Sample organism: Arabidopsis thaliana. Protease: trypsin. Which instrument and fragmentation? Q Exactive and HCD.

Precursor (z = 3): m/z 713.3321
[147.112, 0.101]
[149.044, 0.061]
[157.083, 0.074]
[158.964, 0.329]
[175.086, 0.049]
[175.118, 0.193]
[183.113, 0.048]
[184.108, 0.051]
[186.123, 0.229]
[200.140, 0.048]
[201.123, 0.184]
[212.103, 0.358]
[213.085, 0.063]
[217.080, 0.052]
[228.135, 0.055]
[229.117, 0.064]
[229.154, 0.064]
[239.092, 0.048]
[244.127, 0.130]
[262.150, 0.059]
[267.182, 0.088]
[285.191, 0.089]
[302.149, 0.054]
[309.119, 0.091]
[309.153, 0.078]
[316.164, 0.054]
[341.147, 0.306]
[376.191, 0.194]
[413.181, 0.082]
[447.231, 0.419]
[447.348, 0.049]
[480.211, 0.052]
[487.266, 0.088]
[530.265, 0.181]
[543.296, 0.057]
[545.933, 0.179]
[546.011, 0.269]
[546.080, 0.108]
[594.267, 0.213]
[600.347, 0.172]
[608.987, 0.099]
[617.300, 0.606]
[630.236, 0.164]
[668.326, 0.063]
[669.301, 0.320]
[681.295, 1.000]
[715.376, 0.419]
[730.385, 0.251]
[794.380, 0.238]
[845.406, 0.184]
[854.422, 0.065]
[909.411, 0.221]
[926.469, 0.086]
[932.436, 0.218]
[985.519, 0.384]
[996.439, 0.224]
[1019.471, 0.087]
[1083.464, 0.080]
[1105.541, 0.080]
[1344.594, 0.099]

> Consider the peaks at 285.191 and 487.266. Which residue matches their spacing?
The match is tryptophan (W) with oxidation: gap 202.075, residue mass 202.074.

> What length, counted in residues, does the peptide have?
19 residues in total.

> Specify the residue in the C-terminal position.
Residue: arginine (R).

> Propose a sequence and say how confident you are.
GKVW(+15.99)LDPNESSDISM(+15.99)ANSR
Certainty: good
Other contenders: none close

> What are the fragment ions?
175.118 -> y1; 183.113 -> internal-IS-18; 184.108 -> internal-PN-28; 186.123 -> b2; 201.123 -> internal-IS; 212.103 -> internal-PN; 213.085 -> internal-DP; 217.080 -> internal-ES; 229.117 -> internal-LD; 262.150 -> y2; 267.182 -> b3-18; 285.191 -> b3; 302.149 -> internal-VW(+15.99); 309.153 -> y6-64(2+); 316.164 -> internal-W(+15.99)L; 341.147 -> y6(2+); 376.191 -> y3; 447.231 -> y4; 487.266 -> b4; 530.265 -> y5-64; 594.267 -> y5; 600.347 -> b5; 617.300 -> y6-64; 630.236 -> internal-PNESSD; 681.295 -> y6; 715.376 -> b6; 730.385 -> y7-64; 794.380 -> y7; 845.406 -> y8-64; 909.411 -> y8; 926.469 -> b8; 932.436 -> y9-64; 996.439 -> y9; 1019.471 -> y10-64; 1083.464 -> y10; 1344.594 -> b12

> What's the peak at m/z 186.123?
m/z 186.123 is identified as b2, representing the first 2 residues (GK), charge 1+.

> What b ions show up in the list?
b2, b3, b4, b5, b6, b8 and b12.

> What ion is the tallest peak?
m/z 681.295 = y6; the last 6 residues (SMANSR), charge 1+.

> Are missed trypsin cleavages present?
1, after K2.